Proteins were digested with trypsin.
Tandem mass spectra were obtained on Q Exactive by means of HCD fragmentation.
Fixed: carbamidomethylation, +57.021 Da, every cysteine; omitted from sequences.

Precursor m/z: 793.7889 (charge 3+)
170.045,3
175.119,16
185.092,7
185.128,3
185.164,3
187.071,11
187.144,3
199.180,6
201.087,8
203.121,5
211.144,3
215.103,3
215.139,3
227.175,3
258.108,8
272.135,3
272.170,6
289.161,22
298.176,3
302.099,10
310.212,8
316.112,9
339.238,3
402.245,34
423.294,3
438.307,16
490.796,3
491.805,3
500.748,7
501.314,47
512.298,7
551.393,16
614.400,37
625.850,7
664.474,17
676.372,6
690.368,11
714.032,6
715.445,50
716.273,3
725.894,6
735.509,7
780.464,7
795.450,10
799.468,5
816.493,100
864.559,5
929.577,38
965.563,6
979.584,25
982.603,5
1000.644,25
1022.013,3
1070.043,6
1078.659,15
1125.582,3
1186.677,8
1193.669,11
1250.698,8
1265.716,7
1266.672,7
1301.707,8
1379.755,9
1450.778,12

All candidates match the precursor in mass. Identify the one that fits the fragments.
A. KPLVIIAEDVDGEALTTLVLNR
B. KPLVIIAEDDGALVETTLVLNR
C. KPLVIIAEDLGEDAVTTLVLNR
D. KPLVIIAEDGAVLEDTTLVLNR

Which one? A, KPLVIIAEDVDGEALTTLVLNR. Matches (b and y ions) = 25 for A, 14 for B, 14 for C and 14 for D.

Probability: 99%
Ion assignments: 175.119: y1+, 185.128: int(IA), 187.071: int(GE), 187.144: int(LT-CO), 199.180: int(II-CO), 201.087: int(AE), 211.144: b4-NH3++, 215.103: int(DV), 215.139: int(LT), 227.175: int(II), 258.108: int(GEA), 272.135: y2-NH3+, 289.161: y2+, 302.099: int(DGE), 310.212: int(PLV), 316.112: int(AED), 339.238: b3+, 402.245: y3+, 423.294: int(PLVI), 438.307: b4+, 491.805: y9-H2O++, 501.314: y4+, 551.393: b5+, 614.400: y5+, 625.850: b12++, 664.474: b6+, 690.368: b13++, 715.445: y6+, 725.894: b14++, 735.509: b7+, 799.468: y7-NH3+, 816.493: y7+, 864.559: b8+, 929.577: y8+, 979.584: b9+, 982.603: y9-H2O+, 1078.659: b10+, 1186.677: y11+, 1193.669: b11+, 1250.698: b12+, 1301.707: y12+, 1379.755: b13+, 1450.778: b14+